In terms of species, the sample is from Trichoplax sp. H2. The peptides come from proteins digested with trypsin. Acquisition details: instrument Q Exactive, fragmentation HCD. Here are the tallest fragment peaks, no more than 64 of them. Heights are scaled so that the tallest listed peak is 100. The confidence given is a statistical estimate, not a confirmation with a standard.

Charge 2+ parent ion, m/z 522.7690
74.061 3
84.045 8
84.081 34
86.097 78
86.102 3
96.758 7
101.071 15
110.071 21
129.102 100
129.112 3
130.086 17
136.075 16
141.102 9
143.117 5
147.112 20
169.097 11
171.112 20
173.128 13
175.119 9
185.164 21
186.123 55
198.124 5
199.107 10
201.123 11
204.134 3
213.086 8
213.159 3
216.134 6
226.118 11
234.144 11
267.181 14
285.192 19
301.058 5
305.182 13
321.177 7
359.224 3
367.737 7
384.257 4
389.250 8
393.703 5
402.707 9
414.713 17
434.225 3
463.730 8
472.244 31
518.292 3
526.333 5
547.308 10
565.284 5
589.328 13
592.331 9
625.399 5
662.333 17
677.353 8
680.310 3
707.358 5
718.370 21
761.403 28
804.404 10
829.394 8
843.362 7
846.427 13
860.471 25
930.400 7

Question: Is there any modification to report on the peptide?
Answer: No, none to report.

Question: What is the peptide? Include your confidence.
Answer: TPQEAETLR
Probability: 99%

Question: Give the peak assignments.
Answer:
a1	74.061
immonium E-H2O	84.045
immonium L/I	86.097
immonium Q	101.071
immonium R	129.112
a2	171.112
y1	175.119
b2	199.107
y3	389.250
y7-H2O++	414.713
y8-NH3++	463.730
y8++	472.244
y4	518.292
y5	589.328
y6	718.370
y7	846.427
Likely interfering peptide: GKVVDIETGK (2+), giving y1 147.112, b2 186.123, y2 204.134, b3 285.192, y3 305.182, b4 384.257, y4 434.225, y5 547.308, y6 662.333, y7 761.403, y8 860.471